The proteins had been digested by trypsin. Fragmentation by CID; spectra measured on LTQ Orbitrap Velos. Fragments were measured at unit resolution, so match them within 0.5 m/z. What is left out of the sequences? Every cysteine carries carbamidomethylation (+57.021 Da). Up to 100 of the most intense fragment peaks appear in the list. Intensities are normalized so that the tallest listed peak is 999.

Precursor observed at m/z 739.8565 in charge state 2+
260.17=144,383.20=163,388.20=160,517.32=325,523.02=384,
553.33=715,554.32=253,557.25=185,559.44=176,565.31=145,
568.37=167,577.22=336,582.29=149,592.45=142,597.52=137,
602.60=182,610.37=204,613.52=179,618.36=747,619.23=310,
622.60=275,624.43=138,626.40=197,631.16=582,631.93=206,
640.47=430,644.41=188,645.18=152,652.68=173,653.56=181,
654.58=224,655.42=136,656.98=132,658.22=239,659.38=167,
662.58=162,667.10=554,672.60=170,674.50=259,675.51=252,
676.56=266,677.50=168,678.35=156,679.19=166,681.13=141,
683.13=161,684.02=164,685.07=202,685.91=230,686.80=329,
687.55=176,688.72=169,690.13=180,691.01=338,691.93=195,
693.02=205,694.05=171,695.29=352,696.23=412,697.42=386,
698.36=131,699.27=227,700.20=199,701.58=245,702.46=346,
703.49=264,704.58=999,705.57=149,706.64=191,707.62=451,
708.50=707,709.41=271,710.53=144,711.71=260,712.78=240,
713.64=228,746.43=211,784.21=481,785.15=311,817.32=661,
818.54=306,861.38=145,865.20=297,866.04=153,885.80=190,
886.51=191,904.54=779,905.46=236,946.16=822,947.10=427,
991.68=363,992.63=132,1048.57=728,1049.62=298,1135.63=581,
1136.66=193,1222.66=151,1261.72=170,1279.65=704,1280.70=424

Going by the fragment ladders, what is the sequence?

The uncharged mass of the precursor at m/z 739.8565 (2+) is 1477.698 Da.

For the y series, read from the C-terminus and start from water plus a proton (19.018):
y2 260.17: +241.15 = a gap that may be K/Q + L/I (this step gives no order)
y3 388.20: +128.03 = K/Q
y4 517.32: +129.12 = E
y5 618.36: +101.04 = T
y6 746.43: +128.07 = K/Q
y7 817.32: +70.89 = A
y8 904.54: +87.22 = S
y9 991.68: +87.14 = S
y10 1048.57: +56.89 = G
y11 1135.63: +87.06 = S
y12 1222.66: +87.03 = S
y13 1279.65: +56.99 = G
Delta (MH+ - last y): 199.06 = a gap that may be A + K/Q (this step gives no order)

So far the sequence reads <gap 199.06>GSSGSSA(K/Q)TE(K/Q)<gap 241.15>, with masses in place of the unread parts.

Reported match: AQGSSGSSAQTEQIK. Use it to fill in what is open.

199.06 Da is AQ, whose residues add up to 199.096.
241.15 Da is IK, whose residues add up to 241.179.
The whole peptide comes to 1477.701 Da, against 1477.698 measured.

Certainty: 99%
Annotated peaks:
704.58,y14 2+
904.54,y8
618.36,y5
1048.57,y10
1279.65,y13
817.32,y7
1135.63,y11
640.47,y13 2+
1280.70,y13 iso1
991.68,y9
517.32,y4
619.23,y5 iso1
1049.62,y10 iso1
905.46,y8 iso1
746.43,y6
1136.66,y11 iso1
886.51,y8-H2O
557.25,b7-H2O
568.37,y11 2+
388.20,y3
1222.66,y12
861.38,b10
260.17,y2
992.63,y9 iso1